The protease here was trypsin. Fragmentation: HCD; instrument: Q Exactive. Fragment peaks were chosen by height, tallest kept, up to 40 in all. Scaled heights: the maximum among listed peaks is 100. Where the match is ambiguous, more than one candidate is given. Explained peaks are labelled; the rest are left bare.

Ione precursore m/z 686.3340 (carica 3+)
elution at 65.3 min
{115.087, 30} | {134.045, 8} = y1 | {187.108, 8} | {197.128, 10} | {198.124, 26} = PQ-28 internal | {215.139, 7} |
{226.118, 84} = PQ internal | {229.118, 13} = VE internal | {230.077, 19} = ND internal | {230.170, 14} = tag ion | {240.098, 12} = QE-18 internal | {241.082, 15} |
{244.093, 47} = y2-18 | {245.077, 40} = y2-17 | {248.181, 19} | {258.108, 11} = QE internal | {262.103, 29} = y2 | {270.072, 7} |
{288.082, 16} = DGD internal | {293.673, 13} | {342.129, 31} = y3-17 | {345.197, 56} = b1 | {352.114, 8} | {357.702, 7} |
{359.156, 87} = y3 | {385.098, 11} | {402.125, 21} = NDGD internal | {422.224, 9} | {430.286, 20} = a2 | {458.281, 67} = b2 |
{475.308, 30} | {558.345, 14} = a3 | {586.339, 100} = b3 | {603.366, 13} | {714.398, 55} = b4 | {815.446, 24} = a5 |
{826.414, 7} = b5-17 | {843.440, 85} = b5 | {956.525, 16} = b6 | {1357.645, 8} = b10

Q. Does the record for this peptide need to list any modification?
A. Yes, specifically a TMT 6/10/11-plex tag on the N-terminus.

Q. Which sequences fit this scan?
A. (tmt)-DLQQEINDGDVEIPQD 0.99

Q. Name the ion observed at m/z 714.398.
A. m/z 714.398 is assigned as b4, that is, the first 4 residues (DLQQ), charge 1+.

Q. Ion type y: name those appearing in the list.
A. y1, y2 and y3.

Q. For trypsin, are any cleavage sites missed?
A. None were missed.